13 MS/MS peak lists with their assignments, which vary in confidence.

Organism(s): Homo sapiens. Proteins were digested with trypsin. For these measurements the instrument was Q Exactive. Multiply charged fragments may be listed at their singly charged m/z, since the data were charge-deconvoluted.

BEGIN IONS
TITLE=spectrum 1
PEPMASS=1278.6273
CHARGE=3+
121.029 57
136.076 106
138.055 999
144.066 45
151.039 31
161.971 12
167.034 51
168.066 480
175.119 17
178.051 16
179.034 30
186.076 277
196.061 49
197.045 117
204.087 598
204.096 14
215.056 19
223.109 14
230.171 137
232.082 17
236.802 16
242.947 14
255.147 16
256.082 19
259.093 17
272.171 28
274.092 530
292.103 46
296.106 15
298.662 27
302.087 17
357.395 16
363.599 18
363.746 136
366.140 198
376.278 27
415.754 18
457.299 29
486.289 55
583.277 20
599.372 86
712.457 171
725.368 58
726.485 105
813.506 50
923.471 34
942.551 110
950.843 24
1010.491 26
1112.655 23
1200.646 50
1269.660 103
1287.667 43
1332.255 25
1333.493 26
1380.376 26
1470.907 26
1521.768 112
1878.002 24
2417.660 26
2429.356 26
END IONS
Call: [TMT6plex]-QQLLTEEESYALSC[Carbamidomethyl]EIEAAADASTTS[Phospho]PK[TMT6plex]PR
ID confidence: more likely than not
Alternatives: [TMT6plex]-QQLLTEEESYALSC[Carbamidomethyl]EIEAAADAS[Phospho]TTSPK[TMT6plex]PR, less likely
Explained peaks (first sequence): {"136.076": "immonium Y", "175.119": "y1", "230.171": "tag ion", "255.147": "y2-NH3", "272.171": "y2", "363.746": "y4^2", "486.289": "b2", "599.372": "b3", "712.457": "b4", "726.485": "y4", "813.506": "b5", "942.551": "b6", "1269.660": "b9-H2O", "1287.667": "b9", "1521.768": "b11"}

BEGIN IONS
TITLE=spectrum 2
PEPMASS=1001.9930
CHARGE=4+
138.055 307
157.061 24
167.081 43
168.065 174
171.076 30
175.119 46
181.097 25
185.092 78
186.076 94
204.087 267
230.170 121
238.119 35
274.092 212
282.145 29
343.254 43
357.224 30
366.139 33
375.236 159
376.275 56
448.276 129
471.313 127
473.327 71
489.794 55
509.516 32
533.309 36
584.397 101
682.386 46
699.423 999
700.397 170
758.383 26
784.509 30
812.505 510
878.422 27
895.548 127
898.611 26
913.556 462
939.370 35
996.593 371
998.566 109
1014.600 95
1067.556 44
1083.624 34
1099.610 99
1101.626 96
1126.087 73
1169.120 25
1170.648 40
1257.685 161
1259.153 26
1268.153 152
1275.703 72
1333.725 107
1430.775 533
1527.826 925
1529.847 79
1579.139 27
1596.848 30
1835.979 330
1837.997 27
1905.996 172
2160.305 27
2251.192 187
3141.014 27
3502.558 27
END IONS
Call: [TMT6plex]-IGALDLTTSSSPTTTTQS[Phospho]PAAS[Phospho]PPPHTGQIPLDLSR
ID confidence: about even
Alternatives: [TMT6plex]-IGALDLTTSSSPT[Phospho]TTTQSPAAS[Phospho]PPPHTGQIPLDLSR, less likely; [TMT6plex]-IGALDLTTSSSPTT[Phospho]TTQSPAAS[Phospho]PPPHTGQIPLDLSR, less likely; [TMT6plex]-IGALDLTTSSSPTTT[Phospho]TQSPAAS[Phospho]PPPHTGQIPLDLSR, less likely
Explained peaks (first sequence): {"167.081": "int(SP-H2O)", "175.119": "y1", "185.092": "int(SP)", "230.170": "tag ion", "343.254": "b1", "357.224": "y3-H2O", "375.236": "y3", "471.313": "b3", "584.397": "b4", "682.386": "y6-H2O", "699.423": "b5", "700.397": "y6", "784.509": "a6", "812.505": "b6", "895.548": "b7-H2O", "913.556": "b7", "996.593": "b8-H2O", "998.566": "y9", "1014.600": "b8", "1083.624": "b9-H2O", "1099.610": "y10", "1101.626": "b9", "1170.648": "b10-H2O", "1257.685": "b11-H2O", "1275.703": "b11", "1333.725": "y12", "1430.775": "y13", "1527.826": "y14", "1596.848": "y15-H3PO4", "1835.979": "y18-H3PO4"}

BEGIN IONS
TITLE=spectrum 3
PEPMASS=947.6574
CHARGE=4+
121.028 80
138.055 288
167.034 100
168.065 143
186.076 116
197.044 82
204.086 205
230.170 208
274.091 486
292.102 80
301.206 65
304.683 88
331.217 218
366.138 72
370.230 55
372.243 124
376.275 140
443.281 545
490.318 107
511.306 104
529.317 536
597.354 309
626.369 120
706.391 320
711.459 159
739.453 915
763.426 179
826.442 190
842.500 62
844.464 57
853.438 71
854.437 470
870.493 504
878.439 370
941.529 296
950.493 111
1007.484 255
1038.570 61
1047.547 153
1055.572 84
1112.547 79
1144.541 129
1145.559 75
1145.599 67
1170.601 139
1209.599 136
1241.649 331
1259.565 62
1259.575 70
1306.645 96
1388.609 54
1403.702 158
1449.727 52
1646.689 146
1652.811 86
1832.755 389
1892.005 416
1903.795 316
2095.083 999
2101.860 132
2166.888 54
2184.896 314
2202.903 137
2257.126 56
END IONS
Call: [TMT6plex]-TPTPLMANDSTETS[Phospho]EAGEEEEDHEGDSENK[TMT6plex]
ID confidence: about even
Alternatives: [TMT6plex]-TPTPLMANDSTET[Phospho]SEAGEEEEDHEGDSENK[TMT6plex], less likely; [TMT6plex]-TPTPLMANDS[Phospho]TETSEAGEEEEDHEGDSENK[TMT6plex], less likely; [TMT6plex]-TPTPLMANDST[Phospho]ETSEAGEEEEDHEGDSENK[TMT6plex], less likely
Explained peaks (first sequence): {"230.170": "tag ion", "331.217": "b1", "376.275": "y1", "490.318": "y2", "511.306": "b3-H2O", "529.317": "b3", "626.369": "b4", "706.391": "y4", "711.459": "a5", "739.453": "b5", "842.500": "a6", "870.493": "b6", "878.439": "y6", "941.529": "b7", "1007.484": "y7", "1055.572": "b8", "1144.541": "y8", "1170.601": "b9", "1259.565": "y9", "1388.609": "y10", "1646.689": "y12", "1832.755": "y14", "1903.795": "y15", "2101.860": "y17-H3PO4", "2202.903": "y18-H3PO4"}

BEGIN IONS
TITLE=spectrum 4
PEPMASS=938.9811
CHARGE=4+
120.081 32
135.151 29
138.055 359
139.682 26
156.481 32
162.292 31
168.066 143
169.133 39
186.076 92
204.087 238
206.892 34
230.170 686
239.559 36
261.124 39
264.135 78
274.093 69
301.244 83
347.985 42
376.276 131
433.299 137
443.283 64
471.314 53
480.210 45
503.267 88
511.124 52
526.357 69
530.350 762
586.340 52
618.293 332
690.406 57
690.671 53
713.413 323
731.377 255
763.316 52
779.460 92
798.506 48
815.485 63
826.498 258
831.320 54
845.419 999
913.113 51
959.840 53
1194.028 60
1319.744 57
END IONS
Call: [TMT6plex]-GTDDLNPVTSTPAK[TMT6plex]PSSPPPEFSFNT[Phospho]PGK[TMT6plex]
ID confidence: less likely
Alternatives: [TMT6plex]-GTDDLNPVTSTPAK[TMT6plex]PSS[Phospho]PPPEFSFNTPGK[TMT6plex], less likely; [TMT6plex]-GTDDLNPVTST[Phospho]PAK[TMT6plex]PSSPPPEFSFNTPGK[TMT6plex], less likely; [TMT6plex]-GTDDLNPVTSTPAK[TMT6plex]PSSPPPEFS[Phospho]FNTPGK[TMT6plex], less likely
Explained peaks (first sequence): {"120.081": "immonium F", "230.170": "tag ion", "376.276": "y1", "433.299": "y2", "503.267": "b3", "526.357": "int(PAK[TMT6plex])", "530.350": "y3", "618.293": "b4", "731.377": "b5", "845.419": "b6"}

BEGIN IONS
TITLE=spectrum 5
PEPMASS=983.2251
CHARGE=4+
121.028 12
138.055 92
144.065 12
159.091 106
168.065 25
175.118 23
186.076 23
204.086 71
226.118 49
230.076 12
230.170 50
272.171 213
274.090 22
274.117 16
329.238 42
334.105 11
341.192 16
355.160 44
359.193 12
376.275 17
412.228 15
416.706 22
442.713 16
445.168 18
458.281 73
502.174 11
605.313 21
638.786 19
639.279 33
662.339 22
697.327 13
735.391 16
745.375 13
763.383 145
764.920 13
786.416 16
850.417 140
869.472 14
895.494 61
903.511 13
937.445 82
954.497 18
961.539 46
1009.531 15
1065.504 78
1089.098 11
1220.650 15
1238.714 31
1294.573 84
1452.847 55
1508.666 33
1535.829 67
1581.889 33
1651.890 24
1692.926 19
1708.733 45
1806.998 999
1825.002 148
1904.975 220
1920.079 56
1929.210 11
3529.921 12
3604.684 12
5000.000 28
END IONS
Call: [TMT6plex]-VEM[Oxidation]GTSSQNDVDMSWIPQETLNQINK[TMT6plex]AS[Phospho]PR
ID confidence: almost certain
Modified residues: a TMT 6/10/11-plex tag on the N-terminus, oxidation on M3, a TMT 6/10/11-plex tag on K26 and phosphorylation on S28
Explained intensity: 75%
Order taken from the database: N9-D10, V11-D12, M13-S14, P17-S28
Explained peaks: {"159.091": "immonium W", "175.118": "y1", "226.118": "int(PQ)", "230.076": "int(ND)", "230.170": "tag ion", "272.171": "y2", "274.117": "int(SW)", "329.238": "b1", "334.105": "int(EM[Oxidation]G)", "341.192": "y3-H3PO4", "355.160": "int(PQE)", "412.228": "y4-H3PO4", "445.168": "int(SQND)", "458.281": "b2", "605.313": "b3", "662.339": "b4", "735.391": "y16^3", "745.375": "b5-H2O", "763.383": "b5", "786.416": "b6-CH4SO", "850.417": "b6", "937.445": "b7", "1009.531": "y15^2", "1065.504": "b8", "1238.714": "y9-H3PO4", "1294.573": "b10", "1452.847": "y11-H3PO4", "1508.666": "b12", "1581.889": "y12-H3PO4", "1708.733": "b14-H2O", "1806.998": "y14-H3PO4", "1904.975": "y14", "1920.079": "y15-H3PO4"}

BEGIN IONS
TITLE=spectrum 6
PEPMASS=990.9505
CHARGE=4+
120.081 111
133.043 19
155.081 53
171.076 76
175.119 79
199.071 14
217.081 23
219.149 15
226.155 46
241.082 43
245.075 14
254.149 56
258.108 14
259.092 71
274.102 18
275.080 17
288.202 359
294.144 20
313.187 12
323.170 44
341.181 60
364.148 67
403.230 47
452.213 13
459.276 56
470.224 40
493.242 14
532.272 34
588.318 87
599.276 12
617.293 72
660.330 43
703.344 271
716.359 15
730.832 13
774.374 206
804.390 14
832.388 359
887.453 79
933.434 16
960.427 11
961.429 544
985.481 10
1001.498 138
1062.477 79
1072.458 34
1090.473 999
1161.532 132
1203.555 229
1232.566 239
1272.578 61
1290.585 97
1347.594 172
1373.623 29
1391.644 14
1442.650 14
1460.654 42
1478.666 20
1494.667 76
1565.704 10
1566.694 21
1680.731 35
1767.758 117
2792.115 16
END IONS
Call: [TMT6plex]-TQEDEEEISTSPGVSEFVSDAFDAC[Carbamidomethyl]NLNQEDLR
ID confidence: almost certain
Modified residues: a TMT 6/10/11-plex tag on the N-terminus and carbamidomethylation on C25
Explained intensity: 94%
Order taken from the database: T1-Q2, P12-V18
Explained peaks: {"120.081": "immonium F", "133.043": "immonium C(cam)", "155.081": "int(PG)", "175.119": "y1", "199.071": "int(SE-H2O)", "217.081": "int(SE)", "241.082": "int(EE-H2O)", "245.075": "int(ED)", "254.149": "int(PGV)", "258.108": "int(QE)", "259.092": "int(EE)", "274.102": "int(SDA)", "275.080": "int(C[Carbamidomethyl]N)", "288.202": "y2", "341.181": "int(SPGV)", "364.148": "int(SEF)", "403.230": "y3", "459.276": "b2", "470.224": "int(PGVSE)", "532.272": "y4", "588.318": "b3", "617.293": "int(PGVSEF)", "660.330": "y5", "703.344": "b4", "774.374": "y6", "804.390": "a5", "832.388": "b5", "887.453": "y7", "933.434": "a6", "961.429": "b6", "1001.498": "y8", "1062.477": "a7", "1072.458": "b7-H2O", "1090.473": "b7", "1161.532": "y9", "1203.555": "b8", "1232.566": "y10", "1272.578": "b9-H2O", "1290.585": "b9", "1347.594": "y11", "1373.623": "b10-H2O", "1391.644": "b10", "1460.654": "b11-H2O", "1478.666": "b11", "1494.667": "y12", "1565.704": "y13", "1680.731": "y14", "1767.758": "y15"}

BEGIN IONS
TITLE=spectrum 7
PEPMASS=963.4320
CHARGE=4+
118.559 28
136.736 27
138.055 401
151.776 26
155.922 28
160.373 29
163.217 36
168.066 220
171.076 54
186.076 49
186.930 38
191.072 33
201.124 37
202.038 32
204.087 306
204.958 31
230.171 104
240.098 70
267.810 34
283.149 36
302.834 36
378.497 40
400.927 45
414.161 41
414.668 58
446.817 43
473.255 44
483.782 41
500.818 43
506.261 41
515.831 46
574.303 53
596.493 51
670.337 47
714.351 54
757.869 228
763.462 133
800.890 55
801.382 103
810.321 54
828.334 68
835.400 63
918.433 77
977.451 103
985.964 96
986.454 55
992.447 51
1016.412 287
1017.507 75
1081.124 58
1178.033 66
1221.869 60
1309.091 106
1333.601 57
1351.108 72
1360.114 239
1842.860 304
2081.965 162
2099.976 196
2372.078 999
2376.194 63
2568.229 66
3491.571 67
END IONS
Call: [TMT6plex]-SS[Phospho]STSSSTVTSSAGSEQQNQSSSGSESTDK[TMT6plex]GSSR
ID confidence: less likely
Alternatives: [TMT6plex]-SSS[Phospho]TSSSTVTSSAGSEQQNQSSSGSESTDK[TMT6plex]GSSR, less likely; [TMT6plex]-S[Phospho]SSTSSSTVTSSAGSEQQNQSSSGSESTDK[TMT6plex]GSSR, less likely; [TMT6plex]-SSST[Phospho]SSSTVTSSAGSEQQNQSSSGSESTDK[TMT6plex]GSSR, less likely
Explained peaks (first sequence): {"201.124": "int(TV)", "230.171": "tag ion", "473.255": "b3-H3PO4", "574.303": "b4-H3PO4", "670.337": "y11^2", "763.462": "y5", "800.890": "y14^2", "828.334": "b6-H2O", "835.400": "b7-H3PO4", "977.451": "y17-NH3^2", "985.964": "y17^2", "1016.412": "b8-H2O", "1178.033": "y21-NH3^2", "1309.091": "y24^2", "1351.108": "y25-NH3^2", "1842.860": "y16", "2081.965": "y18-NH3", "2372.078": "y21", "3491.571": "b32-H3PO4"}

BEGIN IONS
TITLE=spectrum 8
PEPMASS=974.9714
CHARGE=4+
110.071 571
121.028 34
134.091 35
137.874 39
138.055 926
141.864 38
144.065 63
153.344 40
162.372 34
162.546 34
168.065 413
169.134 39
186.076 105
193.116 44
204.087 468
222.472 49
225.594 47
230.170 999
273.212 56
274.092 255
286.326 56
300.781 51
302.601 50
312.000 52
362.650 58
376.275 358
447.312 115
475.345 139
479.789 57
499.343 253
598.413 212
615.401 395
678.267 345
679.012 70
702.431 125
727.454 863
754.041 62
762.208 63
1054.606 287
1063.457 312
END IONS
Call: [TMT6plex]-VGIVEPSSATSGDSDDAAPSGSGTLSST[Phospho]PPSASPAAK[TMT6plex]
ID confidence: less likely
Alternatives: [TMT6plex]-VGIVEPSSATSGDSDDAAPSGSGTLSS[Phospho]TPPSASPAAK[TMT6plex], less likely
Explained peaks (first sequence): {"230.170": "tag ion", "376.275": "y1", "447.312": "y2", "499.343": "b3", "598.413": "b4", "615.401": "y4", "702.431": "y5", "727.454": "b5", "1054.606": "y9"}

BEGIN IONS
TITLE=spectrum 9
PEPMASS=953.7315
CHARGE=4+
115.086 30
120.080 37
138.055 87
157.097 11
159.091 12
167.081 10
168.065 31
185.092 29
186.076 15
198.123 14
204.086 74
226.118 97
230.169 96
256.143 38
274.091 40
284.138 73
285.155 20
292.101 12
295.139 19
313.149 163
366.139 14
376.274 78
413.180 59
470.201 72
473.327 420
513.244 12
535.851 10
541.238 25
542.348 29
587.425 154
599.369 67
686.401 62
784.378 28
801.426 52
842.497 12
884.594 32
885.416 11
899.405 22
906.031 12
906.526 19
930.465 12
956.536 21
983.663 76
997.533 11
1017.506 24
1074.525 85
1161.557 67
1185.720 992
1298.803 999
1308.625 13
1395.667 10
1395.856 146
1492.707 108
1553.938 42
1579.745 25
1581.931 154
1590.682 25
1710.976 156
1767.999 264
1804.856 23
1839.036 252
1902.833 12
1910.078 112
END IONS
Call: [TMT6plex]-K[TMT6plex]PSLVSDLPWEGAAPQSPSFSGSEDSGS[Phospho]PK[TMT6plex]
ID confidence: almost certain
Modified residues: a TMT 6/10/11-plex tag on the N-terminus, a TMT 6/10/11-plex tag on K1, phosphorylation on S28 and a TMT 6/10/11-plex tag on K30
Explained intensity: 92%
Order taken from the database: P2-L4, P15-S17, P18-E24, S26-S28
Explained peaks: {"120.080": "immonium F", "157.097": "int(PS-CO)", "159.091": "immonium W", "167.081": "int(PS-H2O)", "185.092": "int(PS)", "198.123": "int(PQ-CO)", "226.118": "int(PQ)", "230.169": "tag ion", "256.143": "int(PW-CO)", "284.138": "int(PW)", "295.139": "int(PQS-H2O)", "313.149": "int(PQS)", "376.274": "y1", "413.180": "int(PWE)", "470.201": "int(PWEG)", "473.327": "y2", "535.851": "b6^2", "541.238": "int(PWEGA)", "542.348": "y3-H3PO4", "587.425": "b1", "599.369": "y4-H3PO4", "686.401": "y5-H3PO4", "784.378": "y5", "801.426": "y6-H3PO4", "884.594": "b4", "899.405": "y6", "930.465": "y7-H3PO4", "983.663": "b5", "1017.506": "y8-H3PO4", "1074.525": "y9-H3PO4", "1161.557": "y10-H3PO4", "1185.720": "b7", "1298.803": "b8", "1308.625": "y11-H3PO4", "1395.856": "b9", "1492.707": "y13-H3PO4", "1553.938": "a10", "1579.745": "y14-H3PO4", "1581.931": "b10", "1590.682": "y13", "1710.976": "b11", "1767.999": "b12", "1804.856": "y16-H3PO4", "1839.036": "b13", "1902.833": "y16", "1910.078": "b14"}

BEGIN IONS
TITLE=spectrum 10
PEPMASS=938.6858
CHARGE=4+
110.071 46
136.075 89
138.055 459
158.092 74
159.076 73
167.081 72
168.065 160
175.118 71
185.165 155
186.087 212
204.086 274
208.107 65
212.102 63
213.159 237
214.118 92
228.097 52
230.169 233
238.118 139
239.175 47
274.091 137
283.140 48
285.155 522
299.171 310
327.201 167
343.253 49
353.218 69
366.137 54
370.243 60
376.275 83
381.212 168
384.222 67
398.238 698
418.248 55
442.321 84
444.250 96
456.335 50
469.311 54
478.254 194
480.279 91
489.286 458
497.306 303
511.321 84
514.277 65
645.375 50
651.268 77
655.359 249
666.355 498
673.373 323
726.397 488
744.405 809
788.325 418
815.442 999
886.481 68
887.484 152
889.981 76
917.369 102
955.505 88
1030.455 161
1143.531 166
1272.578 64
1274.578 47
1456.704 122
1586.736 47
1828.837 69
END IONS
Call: [TMT6plex]-STAPSAAAS[Phospho]ASASAAASSPAGGGAEALELLEHC[Carbamidomethyl]GVC[Carbamidomethyl]R
ID confidence: more likely than not
Alternatives: [TMT6plex]-STAPSAAASASASAAASS[Phospho]PAGGGAEALELLEHC[Carbamidomethyl]GVC[Carbamidomethyl]R, less likely; [TMT6plex]-STAPSAAASAS[Phospho]ASAAASSPAGGGAEALELLEHC[Carbamidomethyl]GVC[Carbamidomethyl]R, less likely
Explained peaks (first sequence): {"110.071": "immonium H", "158.092": "y1-NH3", "159.076": "int(SA)", "175.118": "y1", "186.087": "int(AGG)", "214.118": "int(AAA)", "230.169": "tag ion", "283.140": "int(PAGG)", "418.248": "b2", "489.286": "b3", "645.375": "a5", "651.268": "y5", "655.359": "b5-H2O", "673.373": "b5", "726.397": "b6-H2O", "744.405": "b6", "788.325": "y6", "815.442": "b7", "886.481": "b8", "917.369": "y7", "955.505": "b9-H3PO4", "1030.455": "y8", "1143.531": "y9", "1272.578": "y10", "1456.704": "y12"}

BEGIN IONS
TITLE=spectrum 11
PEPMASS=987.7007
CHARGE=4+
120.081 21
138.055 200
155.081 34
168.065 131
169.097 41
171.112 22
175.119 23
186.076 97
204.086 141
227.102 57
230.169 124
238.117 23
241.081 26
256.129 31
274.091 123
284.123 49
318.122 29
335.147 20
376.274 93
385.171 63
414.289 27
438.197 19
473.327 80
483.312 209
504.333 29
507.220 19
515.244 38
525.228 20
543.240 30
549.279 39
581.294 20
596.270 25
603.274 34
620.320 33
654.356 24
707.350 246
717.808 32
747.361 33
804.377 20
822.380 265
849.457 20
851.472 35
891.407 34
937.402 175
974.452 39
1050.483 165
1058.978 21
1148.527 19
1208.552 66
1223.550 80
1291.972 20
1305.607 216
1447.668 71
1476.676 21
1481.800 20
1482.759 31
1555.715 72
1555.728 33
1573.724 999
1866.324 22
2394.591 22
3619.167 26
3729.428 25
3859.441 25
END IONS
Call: [TMT6plex]-LAS[Phospho]PS[Phospho]GSTSSGLEVVAPEGTSAPGGGPGTLDDSATIC[Carbamidomethyl]R
ID confidence: more likely than not
Explained peaks: {"155.081": "int(PG)", "169.097": "int(AP)", "171.112": "int(GL)", "175.119": "y1", "227.102": "int(PE)", "230.169": "tag ion", "238.117": "int(SAP-H2O)", "256.129": "int(SAP)", "284.123": "int(PEG)", "318.122": "y2-NH3", "335.147": "y2", "385.171": "int(PEGT)", "414.289": "b2", "483.312": "b3-H3PO4", "543.240": "int(PEGTSA)", "549.279": "y4", "581.294": "b3", "596.270": "y11-NH3^2", "620.320": "y5", "707.350": "y6", "747.361": "b5-H3PO4", "804.377": "b6-H3PO4", "822.380": "y7", "891.407": "b7-H3PO4", "937.402": "y8", "1050.483": "y9", "1208.552": "y11", "1223.550": "b11-H3PO4", "1305.607": "y12", "1476.676": "y15", "1555.715": "y16-H2O", "1573.724": "y16"}

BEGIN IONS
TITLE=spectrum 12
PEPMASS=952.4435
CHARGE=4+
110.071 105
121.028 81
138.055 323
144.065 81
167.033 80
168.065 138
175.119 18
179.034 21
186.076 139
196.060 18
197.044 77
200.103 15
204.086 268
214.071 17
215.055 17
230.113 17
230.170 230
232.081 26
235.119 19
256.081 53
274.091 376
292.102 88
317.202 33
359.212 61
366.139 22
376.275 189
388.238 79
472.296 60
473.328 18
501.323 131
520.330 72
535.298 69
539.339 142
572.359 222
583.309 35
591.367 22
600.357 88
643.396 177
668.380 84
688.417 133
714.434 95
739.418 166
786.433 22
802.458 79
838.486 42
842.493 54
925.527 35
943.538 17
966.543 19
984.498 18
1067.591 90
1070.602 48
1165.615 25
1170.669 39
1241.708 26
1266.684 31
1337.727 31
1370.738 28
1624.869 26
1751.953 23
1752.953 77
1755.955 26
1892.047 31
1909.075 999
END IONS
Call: [TMT6plex]-EIQWES[Phospho]LTTSAAEGAHPS[Phospho]PLM[Oxidation]PHENPASGK[TMT6plex]
ID confidence: less likely
Alternatives: [TMT6plex]-EIQWESLTTS[Phospho]AAEGAHPS[Phospho]PLM[Oxidation]PHENPASGK[TMT6plex], less likely; [TMT6plex]-EIQWES[Phospho]LTTS[Phospho]AAEGAHPSPLM[Oxidation]PHENPASGK[TMT6plex], less likely; [TMT6plex]-EIQWESLT[Phospho]TSAAEGAHPS[Phospho]PLM[Oxidation]PHENPASGK[TMT6plex], less likely
Explained peaks (first sequence): {"110.071": "immonium H", "230.170": "tag ion", "359.212": "b1", "376.275": "y1", "472.296": "b2", "520.330": "y3", "572.359": "a3", "583.309": "y9^2", "591.367": "y4", "600.357": "b3", "688.417": "y5", "786.433": "b4", "802.458": "y6", "984.498": "b6-H3PO4", "1165.615": "y9"}

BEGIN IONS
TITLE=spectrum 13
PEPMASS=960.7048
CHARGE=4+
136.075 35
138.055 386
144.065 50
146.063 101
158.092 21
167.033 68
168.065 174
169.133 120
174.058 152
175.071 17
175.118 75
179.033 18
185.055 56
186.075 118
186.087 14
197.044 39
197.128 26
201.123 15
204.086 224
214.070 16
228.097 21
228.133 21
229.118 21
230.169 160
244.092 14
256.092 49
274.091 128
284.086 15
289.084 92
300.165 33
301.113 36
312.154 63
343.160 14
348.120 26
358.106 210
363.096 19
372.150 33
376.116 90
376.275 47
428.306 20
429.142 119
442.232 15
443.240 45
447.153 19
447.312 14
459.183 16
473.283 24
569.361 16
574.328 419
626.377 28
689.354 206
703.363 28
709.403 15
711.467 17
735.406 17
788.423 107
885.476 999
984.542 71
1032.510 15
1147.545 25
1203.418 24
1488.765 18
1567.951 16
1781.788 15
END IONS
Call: [Acetyl]-MDSAGQDINLNS[Phospho]PNK[TMT6plex]GLLSDSMTDVPVDTGVAAR
ID confidence: about even
Alternatives: [Acetyl]-MDSAGQDINLNSPNK[TMT6plex]GLLSDS[Phospho]MTDVPVDTGVAAR, less likely; [Acetyl]-MDSAGQDINLNSPNK[TMT6plex]GLLS[Phospho]DSMTDVPVDTGVAAR, less likely; [Acetyl]-MDSAGQDINLNSPNK[TMT6plex]GLLSDSMT[Phospho]DVPVDTGVAAR, less likely
Explained peaks (first sequence): {"146.063": "a1", "158.092": "y1-NH3", "169.133": "int(VP-CO)", "174.058": "b1", "175.118": "y1", "186.087": "int(GQ)", "197.128": "int(VP)", "201.123": "int(LS)", "228.133": "int(IN)", "229.118": "int(DI)", "230.169": "tag ion", "244.092": "int(QD)", "289.084": "b2", "300.165": "y3-NH3", "301.113": "int(GQD)", "312.154": "int(DVP)", "343.160": "int(DIN)", "348.120": "a3", "358.106": "b3-H2O", "372.150": "int(AGQD)", "376.116": "b3", "429.142": "b4-H2O", "443.240": "y9^2", "447.153": "b4", "473.283": "y5", "569.361": "int(PNK[TMT6plex])", "574.328": "y6", "626.377": "int(PNK[TMT6plex]G)", "689.354": "y7", "788.423": "y8", "885.476": "y9", "984.542": "y10"}